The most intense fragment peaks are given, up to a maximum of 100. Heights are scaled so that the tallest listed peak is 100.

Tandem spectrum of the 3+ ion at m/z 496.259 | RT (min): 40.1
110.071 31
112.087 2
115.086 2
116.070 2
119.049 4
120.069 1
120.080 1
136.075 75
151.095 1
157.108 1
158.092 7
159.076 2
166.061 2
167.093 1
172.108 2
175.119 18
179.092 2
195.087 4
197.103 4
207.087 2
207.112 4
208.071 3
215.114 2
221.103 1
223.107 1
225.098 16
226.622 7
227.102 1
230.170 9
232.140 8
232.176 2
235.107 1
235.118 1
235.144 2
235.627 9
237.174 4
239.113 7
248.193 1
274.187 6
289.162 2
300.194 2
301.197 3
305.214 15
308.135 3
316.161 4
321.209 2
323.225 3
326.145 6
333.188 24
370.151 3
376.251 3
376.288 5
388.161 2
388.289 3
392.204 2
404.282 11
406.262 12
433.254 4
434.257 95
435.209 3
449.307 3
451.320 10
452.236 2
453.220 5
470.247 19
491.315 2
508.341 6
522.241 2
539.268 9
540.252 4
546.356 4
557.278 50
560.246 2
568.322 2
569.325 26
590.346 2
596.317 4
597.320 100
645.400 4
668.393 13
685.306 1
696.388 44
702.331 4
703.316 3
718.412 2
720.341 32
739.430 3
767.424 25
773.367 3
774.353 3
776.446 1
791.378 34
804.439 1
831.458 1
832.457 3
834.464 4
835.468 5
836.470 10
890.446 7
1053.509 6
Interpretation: (tmtpro)-EYVAYSHTGR (high)
Cleavages seen: 9 of 9 | From protein: Endoplasmic reticulum-Golgi intermediate compartment protein 1 (Ergic1, Q9DC16) | Protein's organism: Mus musculus | Neutral mass: 1485.755 Da
Interpreted peaks:
* 597.320 = b(2)
* 434.257 = b(1)
* 136.075 = immonium Y
* 557.278 = y(5)
* 696.388 = b(3)
* 791.378 = y(7)
* 720.341 = y(6)
* 110.071 = immonium H
* 569.325 = a(2)
* 767.424 = b(4)
* 333.188 = y(3)
* 470.247 = y(4)
* 175.119 = y(1)
* 225.098 = internal SH
* 305.214 = tag ion
* 668.393 = a(3)
* 406.262 = a(1)
* 539.268 = y(5)-H2O
* 235.627 = y(4)²⁺
* 232.140 = y(2)
* 158.092 = y(1)-NH3
* 239.113 = internal HT
* 890.446 = y(8)
* 226.622 = y(4)-H2O²⁺
* 326.145 = internal SHT
* 1053.509 = y(9)
* 453.220 = y(4)-NH3
* 207.112 = internal AY-CO
* 197.103 = internal SH-CO
* 702.331 = y(6)-H2O
* 316.161 = y(3)-NH3
* 540.252 = y(5)-NH3
* 773.367 = y(7)-H2O
* 370.151 = internal YSH-H2O
* 774.353 = y(7)-NH3
* 739.430 = a(4)
* 308.135 = internal SHT-H2O
* 703.316 = y(6)-NH3
* 207.087 = internal SH-H2O
* 388.161 = internal YSH
* 452.236 = y(4)-H2O
* 215.114 = y(2)-NH3
* 159.076 = internal TG
* 112.087 = immonium R-NH3
* 235.107 = internal AY
* 221.103 = internal HT-H2O
* 157.108 = y(1)-H2O

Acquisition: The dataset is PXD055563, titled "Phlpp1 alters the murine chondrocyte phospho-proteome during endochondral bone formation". The analysed material came from Mus musculus. Sample details: material: chondrocytes; extract: total protein (unenriched); fraction: 09. The proteins underwent trypsin digestion. Recorded on Orbitrap Fusion Lumos.